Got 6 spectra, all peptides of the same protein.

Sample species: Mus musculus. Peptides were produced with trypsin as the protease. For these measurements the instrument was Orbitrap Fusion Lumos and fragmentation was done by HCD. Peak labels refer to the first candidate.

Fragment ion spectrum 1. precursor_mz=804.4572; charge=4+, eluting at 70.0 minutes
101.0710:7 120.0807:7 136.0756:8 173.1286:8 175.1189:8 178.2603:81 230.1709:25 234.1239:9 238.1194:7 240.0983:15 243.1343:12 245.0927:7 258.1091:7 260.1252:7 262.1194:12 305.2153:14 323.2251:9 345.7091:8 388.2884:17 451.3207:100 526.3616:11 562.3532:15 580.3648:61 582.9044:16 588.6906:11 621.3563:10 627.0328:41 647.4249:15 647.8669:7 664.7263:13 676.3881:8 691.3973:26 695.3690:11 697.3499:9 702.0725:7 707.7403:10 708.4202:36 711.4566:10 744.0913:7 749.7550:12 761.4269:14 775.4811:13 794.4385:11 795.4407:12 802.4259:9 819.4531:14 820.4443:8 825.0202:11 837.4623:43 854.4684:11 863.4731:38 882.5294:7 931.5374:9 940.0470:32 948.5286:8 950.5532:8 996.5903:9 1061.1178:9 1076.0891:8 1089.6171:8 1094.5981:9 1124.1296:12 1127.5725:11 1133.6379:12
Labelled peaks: 451.3207: y1, 580.3648: y2, 708.4202: y3, 837.4623: y4, 950.5532: y5, 1094.5981: y7, 526.3616: b4++, 582.9044: b5++, 647.4249: b6++, 711.4566: b7++, 775.4811: b8++, 825.0202: b9++, 882.5294: b10++, 588.6906: b10+++, 940.0470: b11++, 627.0328: b11+++, 996.5903: b12++, 664.7263: b12+++, 1061.1178: b13++, 707.7403: b13+++, 1089.6171: b14++, 562.3532: y2-H2O, 691.3973: y3-NH3, 345.7091: y3-H2O++, 819.4531: y4-H2O, 820.4443: y4-NH3, 931.5374: b11-NH3++, 1124.1296: b15-H2O++, 240.0983: EQ-H2O internal, 243.1343: LE internal, 258.1091: EQ internal, 101.0710: imm(Q), 305.2153: whole tag
Peptide: SK[TMTpro]VK[TMTpro]LEQQVDDLEGSLEQEK[TMTpro]
Estimated probability: 99%

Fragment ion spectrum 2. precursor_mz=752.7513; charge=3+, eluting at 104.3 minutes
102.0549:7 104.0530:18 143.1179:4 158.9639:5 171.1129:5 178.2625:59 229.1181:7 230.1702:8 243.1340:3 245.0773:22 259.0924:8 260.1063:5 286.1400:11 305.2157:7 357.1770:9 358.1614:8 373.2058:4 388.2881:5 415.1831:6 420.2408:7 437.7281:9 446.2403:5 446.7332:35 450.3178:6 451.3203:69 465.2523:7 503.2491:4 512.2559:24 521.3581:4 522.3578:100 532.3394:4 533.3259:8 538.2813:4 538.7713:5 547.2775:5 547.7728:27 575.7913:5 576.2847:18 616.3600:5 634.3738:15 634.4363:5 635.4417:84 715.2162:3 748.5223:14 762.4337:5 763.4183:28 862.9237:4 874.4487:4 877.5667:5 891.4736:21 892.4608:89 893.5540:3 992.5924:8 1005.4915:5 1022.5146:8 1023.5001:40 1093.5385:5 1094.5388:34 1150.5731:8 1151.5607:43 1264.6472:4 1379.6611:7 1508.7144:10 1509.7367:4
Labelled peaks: 451.3203: y1, 522.3578: y2, 635.4417: y3, 748.5223: y4, 877.5667: y5, 992.5924: y6, 420.2408: b1, 533.3259: b2, 634.3738: b3, 763.4183: b4, 892.4608: b5, 1023.5001: b6, 1094.5388: b7, 1151.5607: b8, 1264.6472: b9, 1379.6611: b10, 1508.7144: b11, 616.3600: b3-H2O, 874.4487: b5-H2O, 1005.4915: b6-H2O, 143.1179: GL-CO internal, 171.1129: GL internal, 229.1181: LD internal, 243.1340: EI internal, 245.0773: DE internal, 259.0924: EE internal, 260.1063: MAG internal, 286.1400: GLD internal, 357.1770: AGLD internal, 358.1614: LDE internal, 415.1831: GLDE internal, 102.0549: imm(E), 104.0530: imm(M), 305.2157: whole tag
Peptide: [TMTpro]-N[Deamidated]LTEEMAGLDEIIAK[TMTpro]
Estimated probability: 99%

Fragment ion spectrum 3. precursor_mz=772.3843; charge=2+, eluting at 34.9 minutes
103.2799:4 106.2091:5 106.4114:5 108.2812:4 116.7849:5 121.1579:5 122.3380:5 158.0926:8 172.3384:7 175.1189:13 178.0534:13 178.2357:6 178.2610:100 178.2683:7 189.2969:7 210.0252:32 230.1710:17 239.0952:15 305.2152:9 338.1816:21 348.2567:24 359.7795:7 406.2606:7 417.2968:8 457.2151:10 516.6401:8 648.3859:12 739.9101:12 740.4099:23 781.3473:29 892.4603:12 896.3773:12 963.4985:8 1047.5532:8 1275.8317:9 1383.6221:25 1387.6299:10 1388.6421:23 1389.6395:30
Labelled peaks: 175.1189: y1, 338.1816: y2, 781.3473: y6, 896.3773: y7, 406.2606: b1, 648.3859: b3, 892.4603: b5, 963.4985: b6, 158.0926: y1-NH3, 305.2152: whole tag
Peptide: [TMTpro]-TLEDQ[Deamidated]ANEYR
Estimated probability: 98%

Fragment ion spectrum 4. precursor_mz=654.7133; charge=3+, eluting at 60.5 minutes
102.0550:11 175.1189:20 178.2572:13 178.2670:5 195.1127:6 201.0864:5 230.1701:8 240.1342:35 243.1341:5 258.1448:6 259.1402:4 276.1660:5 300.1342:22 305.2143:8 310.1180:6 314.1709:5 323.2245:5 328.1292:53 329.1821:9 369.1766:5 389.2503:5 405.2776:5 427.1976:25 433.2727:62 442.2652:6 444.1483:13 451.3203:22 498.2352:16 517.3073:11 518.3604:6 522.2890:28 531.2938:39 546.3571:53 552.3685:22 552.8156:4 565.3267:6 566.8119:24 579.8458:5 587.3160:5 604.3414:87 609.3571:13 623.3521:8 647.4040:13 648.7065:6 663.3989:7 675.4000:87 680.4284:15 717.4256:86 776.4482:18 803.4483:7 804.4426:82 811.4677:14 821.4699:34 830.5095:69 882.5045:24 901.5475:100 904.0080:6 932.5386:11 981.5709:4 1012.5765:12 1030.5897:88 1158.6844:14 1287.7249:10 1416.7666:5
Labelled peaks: 175.1189: y1, 276.1660: y2, 389.2503: y3, 517.3073: y4, 604.3414: y5, 717.4256: y6, 830.5095: y7, 901.5475: y8, 1030.5897: y9, 932.5386: b5, 531.2938: b6++, 566.8119: b7++, 623.3521: b8++, 259.1402: y2-NH3, 587.3160: y5-NH3, 1012.5765: y9-H2O, 522.2890: b6-H2O++, 648.7065: p-H2O+++, 201.0864: EA internal, 243.1341: LE internal, 314.1709: EAL internal, 329.1821: ISQ internal, 442.2652: LISQ internal, 102.0550: imm(E), 305.2143: whole tag
Peptide: QLEEK[TMTpro]EALISQLTR
Estimated probability: 99%

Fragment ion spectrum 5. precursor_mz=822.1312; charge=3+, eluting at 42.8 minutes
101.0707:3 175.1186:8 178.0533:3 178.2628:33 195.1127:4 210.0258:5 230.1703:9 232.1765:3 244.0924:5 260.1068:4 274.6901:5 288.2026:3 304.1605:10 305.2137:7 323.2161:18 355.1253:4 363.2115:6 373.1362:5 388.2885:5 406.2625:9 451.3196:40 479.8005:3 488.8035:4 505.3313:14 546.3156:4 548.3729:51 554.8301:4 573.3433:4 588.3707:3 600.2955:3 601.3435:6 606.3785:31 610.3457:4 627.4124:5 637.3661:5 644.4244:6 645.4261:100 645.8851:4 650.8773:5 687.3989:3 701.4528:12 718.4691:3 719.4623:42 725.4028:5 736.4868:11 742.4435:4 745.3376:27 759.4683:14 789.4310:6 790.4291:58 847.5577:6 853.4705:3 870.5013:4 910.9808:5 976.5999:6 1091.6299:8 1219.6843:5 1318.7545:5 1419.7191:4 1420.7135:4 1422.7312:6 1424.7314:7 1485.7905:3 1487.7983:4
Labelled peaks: 451.3196: y1, 548.3729: y2, 274.6901: y2++, 645.4261: y3, 323.2161: y3++, 759.4683: y4, 847.5577: b5, 976.5999: b6, 488.8035: b6++, 1091.6299: b7, 546.3156: b7++, 1219.6843: b8, 610.3457: b8++, 1318.7545: b9, 725.4028: b10++, 789.4310: b11++, 627.4124: y3-H2O, 742.4435: y4-NH3, 870.5013: y5-NH3, 479.8005: b6-H2O++, 601.3435: b8-H2O++, 650.8773: b9-H2O++, 195.1127: PP internal, 244.0924: DQ internal, 260.1068: MQ internal, 355.1253: EDQ-H2O internal, 373.1362: EDQ internal, 101.0707: imm(Q), 305.2137: whole tag
Peptide: TVTIK[TMTpro]EDQVMQQNPPK[TMTpro]
Estimated probability: 99%

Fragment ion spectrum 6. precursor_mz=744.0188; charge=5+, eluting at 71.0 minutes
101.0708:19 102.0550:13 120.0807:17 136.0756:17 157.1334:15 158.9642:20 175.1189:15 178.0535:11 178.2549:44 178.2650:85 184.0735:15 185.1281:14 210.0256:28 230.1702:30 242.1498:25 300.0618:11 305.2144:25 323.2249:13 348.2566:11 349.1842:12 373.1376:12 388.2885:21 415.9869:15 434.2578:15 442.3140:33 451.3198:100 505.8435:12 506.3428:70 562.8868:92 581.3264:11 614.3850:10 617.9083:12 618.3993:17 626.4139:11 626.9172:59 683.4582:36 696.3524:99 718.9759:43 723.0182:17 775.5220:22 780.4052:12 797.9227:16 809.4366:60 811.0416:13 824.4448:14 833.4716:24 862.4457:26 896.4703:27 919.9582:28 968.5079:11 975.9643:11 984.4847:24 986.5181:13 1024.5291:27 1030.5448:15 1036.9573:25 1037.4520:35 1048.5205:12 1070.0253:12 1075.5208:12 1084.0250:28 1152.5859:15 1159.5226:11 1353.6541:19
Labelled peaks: 451.3198: y1, 442.3140: y2++, 506.3428: y3++, 562.8868: y4++, 626.9172: y5++, 683.4582: y6++, 718.9759: y7++, 775.5220: y8++, 811.0416: y9++, 797.9227: b11++, 862.4457: b12++, 919.9582: b13++, 984.4847: b14++, 1048.5205: b15++, 1084.0250: b16++, 618.3993: y5-NH3++, 975.9643: b14-NH3++, 1075.5208: b16-NH3++, 102.0550: a1, 157.1334: AL-CO internal, 185.1281: AL internal, 242.1498: LQ internal, 373.1376: DEQ internal, 101.0708: imm(Q), 120.0807: imm(F), 305.2144: whole tag
Peptide: EFDISQQNSK[TMTpro]IEDEQALALQLQK[TMTpro]K[TMTpro]
Estimated probability: 99%

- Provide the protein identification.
  Myosin-6 (Myh6, Q02566).